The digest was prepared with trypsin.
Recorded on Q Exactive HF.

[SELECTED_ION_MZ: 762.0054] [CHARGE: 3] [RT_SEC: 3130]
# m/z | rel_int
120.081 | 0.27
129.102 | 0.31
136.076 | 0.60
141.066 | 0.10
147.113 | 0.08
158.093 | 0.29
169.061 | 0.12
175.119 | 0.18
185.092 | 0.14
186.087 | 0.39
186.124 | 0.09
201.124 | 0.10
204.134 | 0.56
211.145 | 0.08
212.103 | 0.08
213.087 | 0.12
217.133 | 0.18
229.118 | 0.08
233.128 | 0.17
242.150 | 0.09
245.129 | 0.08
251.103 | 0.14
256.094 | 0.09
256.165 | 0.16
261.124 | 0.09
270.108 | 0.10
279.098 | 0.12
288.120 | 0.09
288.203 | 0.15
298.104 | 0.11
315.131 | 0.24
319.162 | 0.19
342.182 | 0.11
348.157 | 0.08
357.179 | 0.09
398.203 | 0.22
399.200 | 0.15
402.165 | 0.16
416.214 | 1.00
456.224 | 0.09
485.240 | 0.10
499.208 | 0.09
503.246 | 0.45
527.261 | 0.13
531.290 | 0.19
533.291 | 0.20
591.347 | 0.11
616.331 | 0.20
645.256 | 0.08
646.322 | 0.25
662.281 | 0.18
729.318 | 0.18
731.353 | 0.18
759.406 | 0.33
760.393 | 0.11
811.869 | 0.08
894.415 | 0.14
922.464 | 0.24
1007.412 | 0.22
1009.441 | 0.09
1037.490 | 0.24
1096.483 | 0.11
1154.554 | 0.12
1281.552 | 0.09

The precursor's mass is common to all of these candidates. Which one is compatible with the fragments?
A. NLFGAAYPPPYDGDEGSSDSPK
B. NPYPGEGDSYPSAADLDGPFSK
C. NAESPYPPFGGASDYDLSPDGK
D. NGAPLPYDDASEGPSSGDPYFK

C = NAESPYPPFGGASDYDLSPDGK.

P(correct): 99%
Peaks accounted for: [(147.11, "y1"), (204.13, "y2"), (319.16, "y3"), (416.21, "y4"), (503.25, "y5"), (616.33, "y6"), (731.35, "y7"), (894.42, "y8"), (1009.44, "y9"), (1096.48, "y10"), (1281.55, "y13"), (811.87, "y16++"), (186.09, "b2"), (315.13, "b3"), (402.17, "b4"), (499.21, "b5"), (662.28, "b6"), (129.10, "y1-H2O"), (186.12, "y2-H2O"), (398.20, "y4-H2O"), (485.24, "y5-H2O"), (357.18, "y7-H2O++"), (169.06, "b2-NH3"), (298.10, "b3-NH3"), (645.26, "b6-NH3"), (158.09, "a2"), (185.09, "internal-SP"), (201.12, "internal-LS"), (213.09, "internal-PD"), (217.13, "internal-PF-CO"), (229.12, "internal-DL"), (233.13, "internal-PY-CO"), (245.13, "internal-PF"), (251.10, "internal-DY-CO"), (261.12, "internal-PY"), (270.11, "internal-PDG"), (279.10, "internal-DY"), (288.12, "internal-AES"), (342.18, "internal-PPF"), (348.16, "internal-SPY"), (399.20, "internal-PPFG"), (456.22, "internal-PPFGG"), (527.26, "internal-PPFGGA"), (120.08, "Imm-F"), (136.08, "Imm-Y")]